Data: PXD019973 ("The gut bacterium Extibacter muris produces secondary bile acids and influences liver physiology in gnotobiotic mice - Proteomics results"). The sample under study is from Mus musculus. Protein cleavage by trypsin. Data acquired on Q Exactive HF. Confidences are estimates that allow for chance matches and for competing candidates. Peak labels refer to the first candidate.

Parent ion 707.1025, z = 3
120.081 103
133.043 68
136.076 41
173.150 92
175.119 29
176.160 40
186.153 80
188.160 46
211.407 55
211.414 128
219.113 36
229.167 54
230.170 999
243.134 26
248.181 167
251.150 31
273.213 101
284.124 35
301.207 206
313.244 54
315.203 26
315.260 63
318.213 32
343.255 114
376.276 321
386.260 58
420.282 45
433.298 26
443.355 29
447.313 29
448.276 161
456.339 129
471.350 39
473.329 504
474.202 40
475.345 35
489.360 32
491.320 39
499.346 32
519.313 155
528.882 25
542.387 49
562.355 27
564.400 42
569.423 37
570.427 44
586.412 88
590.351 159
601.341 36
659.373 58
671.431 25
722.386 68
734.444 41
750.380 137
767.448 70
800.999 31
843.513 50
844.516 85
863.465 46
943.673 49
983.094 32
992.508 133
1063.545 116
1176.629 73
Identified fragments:
ion	m/z
y1 +K(+229.16)	376.276
y2 +P	473.329
y3 +L	586.412
y4 +K(+229.16)	943.673
y5++ +I	528.882
y6++ +A	564.400
y10++	800.999
b1 +(+229.16)-A	301.207
b2 +F	448.276
b3 +A	519.313
b4 +A	590.351
b5 +C(+57.02)	750.380
b6 +L	863.465
b7 +E	992.508
b8 +A	1063.545
b9 +I	1176.629
b10++ +K(+229.16)	767.448
a1	273.213
a2	420.282
a3	491.320
a4	562.355
a5	722.386
internal FA	219.113
internal LE	243.134
internal IK(+229.16)-CO	443.355
internal IK(+229.16)	471.350
internal AC(+57.02)LE	474.202
internal AIK(+229.16)	542.387
internal EAIK(+229.16)	671.431
Imm-F	120.081
Imm-C(cam)	133.043
cleaved tag	230.170
Putative peptide: (+229.16)-AFAAC(+57.02)LEAIK(+229.16)LPK(+229.16) - secure
PTMs: a TMT 6/10/11-plex tag on the N-terminus, carbamidomethylation on C5, a TMT 6/10/11-plex tag on K10 and a TMT 6/10/11-plex tag on K13 | Calculated monoisotopic mass: 2118.2844 Da | Precursor error: +0.6 ppm | Matched intensity: 69% | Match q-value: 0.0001 | Precursor neutral mass: 2118.286 Da | Residues the ladder does not order: none